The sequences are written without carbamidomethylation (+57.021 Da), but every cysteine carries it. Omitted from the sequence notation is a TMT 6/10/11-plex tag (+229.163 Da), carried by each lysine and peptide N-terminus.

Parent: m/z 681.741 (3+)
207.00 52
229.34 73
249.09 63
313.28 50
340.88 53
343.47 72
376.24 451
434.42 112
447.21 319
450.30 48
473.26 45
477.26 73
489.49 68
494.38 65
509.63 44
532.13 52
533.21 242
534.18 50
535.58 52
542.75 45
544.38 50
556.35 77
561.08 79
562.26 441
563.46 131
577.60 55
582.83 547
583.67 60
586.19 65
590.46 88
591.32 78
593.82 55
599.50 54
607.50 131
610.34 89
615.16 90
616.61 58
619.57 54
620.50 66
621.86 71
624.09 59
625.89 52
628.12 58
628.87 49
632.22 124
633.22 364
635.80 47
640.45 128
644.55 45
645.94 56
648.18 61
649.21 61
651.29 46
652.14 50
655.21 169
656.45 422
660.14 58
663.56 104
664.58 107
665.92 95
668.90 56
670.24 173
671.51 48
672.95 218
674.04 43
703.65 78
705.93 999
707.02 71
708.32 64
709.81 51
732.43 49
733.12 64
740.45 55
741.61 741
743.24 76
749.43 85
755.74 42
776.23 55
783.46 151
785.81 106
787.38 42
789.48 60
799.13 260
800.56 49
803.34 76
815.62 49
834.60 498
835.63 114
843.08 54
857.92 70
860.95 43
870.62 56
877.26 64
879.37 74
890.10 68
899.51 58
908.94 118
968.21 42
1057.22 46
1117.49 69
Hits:
1. GMAPLPAVVVFVADAK (0.99)
Molecular formula: C90[13C]8H161N19[15N]2O23S
Calculated monoisotopic mass: 2042.2004 Da
Intensity explained: 51%
Bond coverage: 10 of 15
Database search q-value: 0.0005
Species: Paratrimastix pyriformis
Observed mass: 2042.201 Da
Residues whose order the peaks leave open: G1-P4, P6-A7
Labelled peaks: 376.24 y1, 434.42 b7 2+, 447.21 y2, 533.21 b9 2+, 562.26 y3, 563.46 y3 13C, 582.83 b10 2+, 586.19 b4, 615.16 y4-H2O or y10-H2O 2+, 633.22 y4, 656.45 b11 2+, 672.95 y11 2+, 705.93 b12 2+, 741.61 b13 2+, 799.13 b14 2+, 834.60 b15 2+

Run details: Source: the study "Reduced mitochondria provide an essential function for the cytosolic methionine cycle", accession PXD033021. Material from Paratrimastix pyriformis was analysed. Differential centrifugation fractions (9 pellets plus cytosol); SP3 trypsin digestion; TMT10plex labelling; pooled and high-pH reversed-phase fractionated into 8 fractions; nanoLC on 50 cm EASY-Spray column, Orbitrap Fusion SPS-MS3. Recorded for this sample: material: cells; tmt channels: differential centrifugation subcellular fractions (LOPIT). The protein sample was treated with trypsin for digestion. How were the spectra acquired? On Orbitrap Fusion, using CID. Fragment tolerance: 0.5 m/z.